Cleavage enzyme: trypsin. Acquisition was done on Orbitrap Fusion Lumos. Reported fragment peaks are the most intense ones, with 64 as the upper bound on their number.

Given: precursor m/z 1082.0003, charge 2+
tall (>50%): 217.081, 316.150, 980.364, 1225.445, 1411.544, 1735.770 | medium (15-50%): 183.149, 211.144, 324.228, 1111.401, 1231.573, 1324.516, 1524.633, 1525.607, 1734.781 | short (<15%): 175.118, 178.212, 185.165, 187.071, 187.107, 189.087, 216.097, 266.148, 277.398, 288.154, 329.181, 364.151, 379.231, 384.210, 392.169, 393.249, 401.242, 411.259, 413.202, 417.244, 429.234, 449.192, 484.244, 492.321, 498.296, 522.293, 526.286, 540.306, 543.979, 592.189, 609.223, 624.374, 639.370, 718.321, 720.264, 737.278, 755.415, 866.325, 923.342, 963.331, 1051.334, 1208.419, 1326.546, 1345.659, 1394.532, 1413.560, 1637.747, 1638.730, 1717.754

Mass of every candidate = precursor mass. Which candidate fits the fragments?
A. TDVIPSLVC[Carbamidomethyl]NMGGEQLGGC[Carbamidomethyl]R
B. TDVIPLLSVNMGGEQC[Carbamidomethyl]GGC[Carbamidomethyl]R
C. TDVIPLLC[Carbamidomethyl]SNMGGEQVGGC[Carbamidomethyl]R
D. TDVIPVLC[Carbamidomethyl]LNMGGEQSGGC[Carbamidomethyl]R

B, peptide TDVIPLLSVNMGGEQC[Carbamidomethyl]GGC[Carbamidomethyl]R.

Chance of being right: 0.99
Matched peaks:
mz,ion
175.118,y1
392.169,y3
449.192,y4
609.223,y5
737.278,y6
866.325,y7
923.342,y8
980.364,y9
1111.401,y10
1225.445,y11
1324.516,y12
1411.544,y13
1524.633,y14
1734.781,y16
217.081,b2
316.150,b3
429.234,b4
526.286,b5
639.370,b6
592.189,y5-NH3
963.331,y9-NH3
1208.419,y11-NH3
1394.532,y13-NH3
1717.754,y16-NH3
189.087,a2
288.154,a3
183.149,int(IP-CO)
187.071,int(GE)
187.107,int(SV)
211.144,int(IP)
324.228,int(IPL)
411.259,int(PLLS)
624.374,int(PLLSVN)